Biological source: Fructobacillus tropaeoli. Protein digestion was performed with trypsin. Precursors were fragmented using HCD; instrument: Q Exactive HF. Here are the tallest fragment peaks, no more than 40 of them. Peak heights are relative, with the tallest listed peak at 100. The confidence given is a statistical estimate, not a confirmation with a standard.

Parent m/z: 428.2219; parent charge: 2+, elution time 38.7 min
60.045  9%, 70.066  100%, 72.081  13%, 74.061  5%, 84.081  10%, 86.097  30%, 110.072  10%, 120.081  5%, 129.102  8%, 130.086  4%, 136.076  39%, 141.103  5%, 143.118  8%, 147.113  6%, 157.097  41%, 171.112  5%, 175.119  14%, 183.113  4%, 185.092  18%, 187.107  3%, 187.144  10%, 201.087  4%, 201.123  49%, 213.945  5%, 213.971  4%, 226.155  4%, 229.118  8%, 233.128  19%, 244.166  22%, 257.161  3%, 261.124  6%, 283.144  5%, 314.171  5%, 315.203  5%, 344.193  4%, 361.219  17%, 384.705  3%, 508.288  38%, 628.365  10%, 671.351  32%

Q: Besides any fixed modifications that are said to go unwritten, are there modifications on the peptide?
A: No, none.

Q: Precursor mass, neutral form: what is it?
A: 854.429 Da, the result of (m/z minus 1.00728) times 2.

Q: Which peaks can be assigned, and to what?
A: 175.119 y1 +R; 361.219 y3 +SV; 508.288 y4 +F; 671.351 y5 +Y; 384.705 y6 2+ +P; 185.092 b2 +SP; 257.161 y2-NH3; 344.193 y3-NH3; 60.045 a1; 157.097 a2; 187.107 internal SV; 233.128 internal PY-CO; 261.124 internal PY; 70.066 immonium P; 72.081 immonium V; 120.081 immonium F; 136.076 immonium Y

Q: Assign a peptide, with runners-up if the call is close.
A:
1) SPYFSVR (0.99)

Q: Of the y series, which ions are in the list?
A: y1, y3, y4, y5 and y6.

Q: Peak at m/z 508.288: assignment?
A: The peak at m/z 508.288 is assigned to y4, which represents the last 4 residues (FSVR), charge 1+.

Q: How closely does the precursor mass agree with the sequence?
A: The computed m/z is 428.2216; the error is therefore +0.7 ppm.